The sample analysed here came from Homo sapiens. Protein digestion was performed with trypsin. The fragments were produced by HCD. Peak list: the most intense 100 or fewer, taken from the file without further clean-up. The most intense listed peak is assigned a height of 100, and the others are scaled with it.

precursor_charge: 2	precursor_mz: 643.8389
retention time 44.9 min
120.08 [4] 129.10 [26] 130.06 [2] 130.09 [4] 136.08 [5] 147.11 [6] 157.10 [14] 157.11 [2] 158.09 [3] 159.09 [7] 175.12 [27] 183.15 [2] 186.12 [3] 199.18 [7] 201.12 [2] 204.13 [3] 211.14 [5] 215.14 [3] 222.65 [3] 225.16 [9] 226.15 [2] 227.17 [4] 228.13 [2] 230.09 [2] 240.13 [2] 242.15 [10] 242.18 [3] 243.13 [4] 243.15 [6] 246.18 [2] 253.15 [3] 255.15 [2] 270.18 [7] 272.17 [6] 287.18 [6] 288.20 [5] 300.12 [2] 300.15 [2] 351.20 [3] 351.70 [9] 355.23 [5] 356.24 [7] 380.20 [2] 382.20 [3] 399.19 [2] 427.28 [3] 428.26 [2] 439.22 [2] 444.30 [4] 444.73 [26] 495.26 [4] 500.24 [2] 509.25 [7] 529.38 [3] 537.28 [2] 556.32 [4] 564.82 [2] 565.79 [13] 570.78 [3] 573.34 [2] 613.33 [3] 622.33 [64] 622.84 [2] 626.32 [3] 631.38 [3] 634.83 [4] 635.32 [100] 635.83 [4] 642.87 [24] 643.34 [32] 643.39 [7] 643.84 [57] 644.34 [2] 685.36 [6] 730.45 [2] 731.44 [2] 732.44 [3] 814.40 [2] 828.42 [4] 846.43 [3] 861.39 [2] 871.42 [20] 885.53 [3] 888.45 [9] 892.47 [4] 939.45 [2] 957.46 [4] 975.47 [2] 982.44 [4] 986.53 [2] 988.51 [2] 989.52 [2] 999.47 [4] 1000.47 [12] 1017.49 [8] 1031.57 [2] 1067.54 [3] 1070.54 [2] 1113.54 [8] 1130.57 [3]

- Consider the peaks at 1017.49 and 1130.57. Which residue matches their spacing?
  Gap of 113.08 observed, consistent with residue mass 113.08 for leucine or isoleucine (L/I).

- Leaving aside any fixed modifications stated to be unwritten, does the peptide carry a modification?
  Yes. The peptide carries the following: carbamylation on the N-terminus.

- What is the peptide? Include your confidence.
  {"[Carbamyl]-LLEGEEERLR": "99%"}

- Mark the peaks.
  * 129.10 = a1
* 157.10 = b1
* 157.11 = y1-H2O
* 158.09 = y1-NH3
* 175.12 = y1
* 215.14 = int LE-CO
* 242.18 = a2
* 243.13 = int LE
* 270.18 = b2
* 288.20 = y2
* 300.15 = int LEG
* 351.70 = y5++
* 427.28 = y3-NH3
* 444.30 = y3
* 444.73 = y7++
* 500.24 = b8++
* 509.25 = y8++
* 556.32 = y4-NH3
* 565.79 = y9++
* 573.34 = y4
* 634.83 = prec-H2O++
* 635.32 = prec-NH3++
* 635.83 = prec-NH3++ isotope
* 643.84 = prec++
* 644.34 = prec++ isotope
* 685.36 = y5-NH3
* 814.40 = y6-NH3
* 871.42 = y7-NH3
* 888.45 = y7
* 982.44 = b8-NH3
* 999.47 = b8
* 1000.47 = y8-NH3
* 1017.49 = y8
* 1113.54 = y9-NH3
* 1130.57 = y9

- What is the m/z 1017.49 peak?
  The signal at m/z 1017.49 corresponds to y8, namely the last 8 residues (EGEEERLR), charge 1+.

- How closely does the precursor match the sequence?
  Theoretical m/z = 643.8386, thus error = +0.5 ppm.

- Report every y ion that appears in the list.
  y1, y2, y3, y4, y5, y7, y8 and y9.